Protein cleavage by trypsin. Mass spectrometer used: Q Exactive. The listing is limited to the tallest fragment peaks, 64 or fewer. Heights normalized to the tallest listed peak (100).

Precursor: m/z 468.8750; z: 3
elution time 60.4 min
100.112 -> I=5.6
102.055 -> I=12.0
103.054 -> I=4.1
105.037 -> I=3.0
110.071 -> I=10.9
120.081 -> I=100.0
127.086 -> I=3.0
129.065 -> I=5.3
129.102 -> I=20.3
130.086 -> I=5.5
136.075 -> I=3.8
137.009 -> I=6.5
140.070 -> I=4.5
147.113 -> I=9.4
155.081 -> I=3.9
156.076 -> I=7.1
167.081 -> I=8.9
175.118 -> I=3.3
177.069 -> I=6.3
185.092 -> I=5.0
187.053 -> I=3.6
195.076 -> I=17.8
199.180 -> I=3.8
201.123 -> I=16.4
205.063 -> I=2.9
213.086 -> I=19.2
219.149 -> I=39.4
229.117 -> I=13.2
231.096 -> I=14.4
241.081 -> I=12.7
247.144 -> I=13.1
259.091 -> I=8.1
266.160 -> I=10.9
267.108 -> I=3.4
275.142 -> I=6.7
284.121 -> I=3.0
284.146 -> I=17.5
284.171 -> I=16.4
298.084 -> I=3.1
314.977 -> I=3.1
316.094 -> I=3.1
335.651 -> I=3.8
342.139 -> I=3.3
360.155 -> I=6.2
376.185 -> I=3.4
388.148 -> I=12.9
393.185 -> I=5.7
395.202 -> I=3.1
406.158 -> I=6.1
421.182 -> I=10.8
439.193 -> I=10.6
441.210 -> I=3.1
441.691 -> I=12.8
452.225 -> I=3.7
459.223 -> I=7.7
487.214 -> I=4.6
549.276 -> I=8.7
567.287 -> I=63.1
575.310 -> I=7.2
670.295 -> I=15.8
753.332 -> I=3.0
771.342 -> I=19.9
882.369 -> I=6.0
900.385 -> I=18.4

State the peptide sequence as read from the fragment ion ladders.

The precursor ion (m/z 468.8750, charge 3+) has a neutral mass of 1403.603 Da.

Series: y; read from: C-terminus; start: water plus a proton (19.018):
y1 147.113: +128.095 = K
y2 284.171: +137.058 = H
y? 567.287: +283.116 = a gap consistent with P + W
y? 670.295: +103.008 = C
y? 771.342: +101.047 = T
y? 900.385: +129.043 = E
From the last y ion to the whole peptide (MH+): 504.23 = residues left unassigned

b series, reading in from the N-terminus, initial value a proton (1.007):
b2 259.091: +258.084 = maybe E + E
b3 406.158: +147.067 = F

b 406.158 plus y 900.385 differs from the neutral mass plus two protons by 99.07 = V

Result: [258.084]FVETC[283.116]HK, incomplete where a mass is shown.

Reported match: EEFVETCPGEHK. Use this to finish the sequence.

258.084 = EE (calculated 258.085)
283.116 = PGE (calculated 283.117)
The peptide's calculated mass is 1403.603 Da.

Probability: 0.99
Identified fragments: 102.055: a1; 110.071: Imm-H; 120.081: Imm-F; 127.086: int. PG-CO; 129.102: y1-H2O; 130.086: y1-NH3; 147.113: y1; 155.081: int. PG; 177.069: int. TC-CO; 187.053: int. TC-H2O; 201.123: int. VE-CO; 205.063: int. TC; 219.149: int. FV-CO; 229.117: int. VE; 231.096: a2; 241.081: b2-H2O; 247.144: int. FV; 259.091: b2; 266.160: y2-H2O; 267.108: int. EH; 275.142: y5-H2O²⁺; 284.121: int. PGE; 284.146: y5²⁺; 284.171: y2; 335.651: y6²⁺; 376.185: int. EFV; 388.148: b3-H2O; 395.202: y3-H2O; 406.158: b3; 421.182: int. PGEH; 441.691: y8-H2O²⁺; 452.225: y4-H2O; 487.214: b4-H2O; 549.276: y5-H2O; 567.287: y5; 670.295: y6; 753.332: y7-H2O; 771.342: y7; 882.369: y8-H2O; 900.385: y8